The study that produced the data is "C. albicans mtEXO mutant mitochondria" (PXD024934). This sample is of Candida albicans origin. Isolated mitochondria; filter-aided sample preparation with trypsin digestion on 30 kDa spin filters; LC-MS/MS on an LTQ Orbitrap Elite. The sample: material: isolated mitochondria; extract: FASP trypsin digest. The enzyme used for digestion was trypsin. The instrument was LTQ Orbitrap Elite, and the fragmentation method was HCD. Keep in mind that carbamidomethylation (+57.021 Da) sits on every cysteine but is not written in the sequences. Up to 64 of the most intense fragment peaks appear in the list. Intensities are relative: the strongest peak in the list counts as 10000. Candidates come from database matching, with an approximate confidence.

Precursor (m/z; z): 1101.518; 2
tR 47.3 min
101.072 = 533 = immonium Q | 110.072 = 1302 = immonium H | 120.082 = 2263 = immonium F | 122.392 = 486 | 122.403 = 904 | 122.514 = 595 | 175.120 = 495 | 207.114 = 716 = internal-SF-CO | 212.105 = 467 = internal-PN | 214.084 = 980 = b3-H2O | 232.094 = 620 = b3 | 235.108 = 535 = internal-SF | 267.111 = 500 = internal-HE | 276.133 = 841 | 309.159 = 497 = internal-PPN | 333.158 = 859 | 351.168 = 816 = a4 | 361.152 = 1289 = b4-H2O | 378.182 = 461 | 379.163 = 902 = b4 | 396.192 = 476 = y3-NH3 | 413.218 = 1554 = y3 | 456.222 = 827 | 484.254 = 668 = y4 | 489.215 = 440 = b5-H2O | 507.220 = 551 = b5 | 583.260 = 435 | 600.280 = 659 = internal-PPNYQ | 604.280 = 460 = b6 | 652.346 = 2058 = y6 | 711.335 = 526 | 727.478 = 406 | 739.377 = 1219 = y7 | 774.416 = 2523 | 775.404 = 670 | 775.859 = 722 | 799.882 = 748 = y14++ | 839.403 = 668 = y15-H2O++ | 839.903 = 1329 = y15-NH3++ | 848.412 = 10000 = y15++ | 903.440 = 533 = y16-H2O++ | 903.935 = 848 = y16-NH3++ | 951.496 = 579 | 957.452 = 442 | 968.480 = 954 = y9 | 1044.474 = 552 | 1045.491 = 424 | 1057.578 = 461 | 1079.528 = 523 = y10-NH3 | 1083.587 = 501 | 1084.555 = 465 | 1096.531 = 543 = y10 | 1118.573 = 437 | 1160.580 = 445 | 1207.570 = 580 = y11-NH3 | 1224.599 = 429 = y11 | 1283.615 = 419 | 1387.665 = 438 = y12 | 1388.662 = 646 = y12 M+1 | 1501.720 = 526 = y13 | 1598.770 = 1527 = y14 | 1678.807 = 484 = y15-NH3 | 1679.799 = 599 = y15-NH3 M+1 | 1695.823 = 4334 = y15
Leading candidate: GSSFQPPNYQQTQSPAAHEK 99%
Intensity explained: 75%
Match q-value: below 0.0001
Protein match: Glycolipid 2-alpha-mannosyltransferase 1 (MNT1, Q00310)
Residues: 30-49
Order taken from the database: G1-S3, T12-Q13, P15-A16, H18-K20